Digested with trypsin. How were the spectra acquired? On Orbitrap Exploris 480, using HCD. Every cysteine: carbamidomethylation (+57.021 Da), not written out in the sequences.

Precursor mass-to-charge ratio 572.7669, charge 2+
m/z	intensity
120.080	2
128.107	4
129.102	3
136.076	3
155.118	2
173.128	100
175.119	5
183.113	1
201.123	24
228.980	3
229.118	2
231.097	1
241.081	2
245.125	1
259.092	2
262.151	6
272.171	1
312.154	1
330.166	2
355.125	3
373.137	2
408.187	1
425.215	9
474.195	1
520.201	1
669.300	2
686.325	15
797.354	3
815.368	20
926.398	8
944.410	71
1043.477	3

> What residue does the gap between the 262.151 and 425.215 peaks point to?
The step is 163.064; tyrosine (Y) has residue mass 163.063 and matches it.

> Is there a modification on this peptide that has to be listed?
No reportable modification.

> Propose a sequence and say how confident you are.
{"TVEENFYSR": "high"}

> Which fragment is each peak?
y1 = 175.119 | y2 = 262.151 | y3 = 425.215 | y5 = 686.325 | y6 = 815.368 | y6^2+ = 408.187 | y7 = 944.410 | y8 = 1043.477 | b2 = 201.123 | b3 = 330.166 | y2-NH3 = 245.125 | y5-NH3 = 669.300 | y6-H2O = 797.354 | y7-H2O = 926.398 | b2-H2O = 183.113 | b3-H2O = 312.154 | a2 = 173.128 | int. VE = 229.118 | int. EE-CO = 231.097 | int. EE-H2O = 241.081 | int. EE = 259.092 | int. EEN-H2O = 355.125 | int. EEN = 373.137 | int. EENF = 520.201 | immonium F = 120.080 | immonium Y = 136.076